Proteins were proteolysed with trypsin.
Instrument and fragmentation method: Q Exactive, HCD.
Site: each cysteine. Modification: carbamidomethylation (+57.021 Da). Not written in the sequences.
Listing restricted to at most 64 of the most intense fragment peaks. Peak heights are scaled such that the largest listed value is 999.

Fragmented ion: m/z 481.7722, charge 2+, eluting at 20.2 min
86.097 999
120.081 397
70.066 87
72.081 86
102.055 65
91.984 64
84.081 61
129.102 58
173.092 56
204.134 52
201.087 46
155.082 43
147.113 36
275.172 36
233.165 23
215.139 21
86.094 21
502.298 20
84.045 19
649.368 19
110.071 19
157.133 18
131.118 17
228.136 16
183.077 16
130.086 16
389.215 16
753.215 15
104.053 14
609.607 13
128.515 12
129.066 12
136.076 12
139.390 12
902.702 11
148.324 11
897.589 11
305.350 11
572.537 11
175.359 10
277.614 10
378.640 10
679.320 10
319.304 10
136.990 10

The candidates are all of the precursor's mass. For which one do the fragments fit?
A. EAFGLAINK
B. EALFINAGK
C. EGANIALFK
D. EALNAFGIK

Candidate B: EALFINAGK. Matched fragment ions of the b and y series: 2 for A, 7 for B, 1 for C and 3 for D.

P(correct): 99%
Ions assigned: {"y1 +K": 147.113, "y2 +G": 204.134, "y3 +A": 275.172, "y4 +N": 389.215, "y5 +I": 502.298, "y6 +F": 649.368, "b2 +EA": 201.087, "y1-H2O": 129.102, "y1-NH3": 130.086, "b2-H2O": 183.077, "a1": 102.055, "a2": 173.092, "AG internal": 129.066, "IN internal": 228.136, "imm E-H2O": 84.045, "imm K-NH3": 84.081, "imm L/I": 86.097, "imm F": 120.081}